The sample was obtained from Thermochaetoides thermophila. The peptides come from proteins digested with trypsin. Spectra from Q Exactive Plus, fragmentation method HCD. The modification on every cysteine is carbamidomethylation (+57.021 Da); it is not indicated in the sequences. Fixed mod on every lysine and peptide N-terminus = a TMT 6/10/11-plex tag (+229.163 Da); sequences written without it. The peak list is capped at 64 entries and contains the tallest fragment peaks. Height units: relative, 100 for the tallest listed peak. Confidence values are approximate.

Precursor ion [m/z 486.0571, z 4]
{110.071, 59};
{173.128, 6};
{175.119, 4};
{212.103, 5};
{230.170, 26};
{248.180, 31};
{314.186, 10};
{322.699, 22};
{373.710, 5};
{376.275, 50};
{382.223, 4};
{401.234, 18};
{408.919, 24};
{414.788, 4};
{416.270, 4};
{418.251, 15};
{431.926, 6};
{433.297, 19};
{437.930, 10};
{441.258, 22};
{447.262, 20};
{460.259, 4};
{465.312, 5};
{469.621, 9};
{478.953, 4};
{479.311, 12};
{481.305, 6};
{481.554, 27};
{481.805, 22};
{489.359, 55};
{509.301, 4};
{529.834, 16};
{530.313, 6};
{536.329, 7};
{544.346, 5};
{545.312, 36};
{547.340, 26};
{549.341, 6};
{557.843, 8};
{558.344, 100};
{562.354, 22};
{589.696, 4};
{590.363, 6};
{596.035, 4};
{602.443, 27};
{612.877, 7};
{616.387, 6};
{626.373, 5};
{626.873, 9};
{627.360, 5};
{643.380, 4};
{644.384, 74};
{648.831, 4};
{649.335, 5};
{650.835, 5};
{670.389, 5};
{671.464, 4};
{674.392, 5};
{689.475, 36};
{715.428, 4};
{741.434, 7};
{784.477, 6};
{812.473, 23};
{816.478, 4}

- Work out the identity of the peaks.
  y1 +K 376.28
y2 +L 489.36
y3 +L 602.44
y4 +S 689.48
b4²⁺ 414.79
b5²⁺ +E 479.31
b6²⁺ +T 529.83
b7²⁺ +G 558.34
b8²⁺ +H 626.87
b8³⁺ 418.25
b9²⁺ +S 670.39
b9³⁺ 447.26
y4-H2O 671.46
b7-H2O²⁺ 549.34
parent-H2O⁴⁺ 481.55
parent-NH3⁴⁺ 481.81
H immonium 110.07
cleaved tag 230.17

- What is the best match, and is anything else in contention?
  1. LKGAETGHSLLK - 99%
Further peaks fit a co-eluting peptide: SVEVPAPNGK [z=3] - b2 416.27, y2 433.30, b3 545.31, y3 547.34, b4 644.38, y5 715.43, b5 741.43, b6 812.47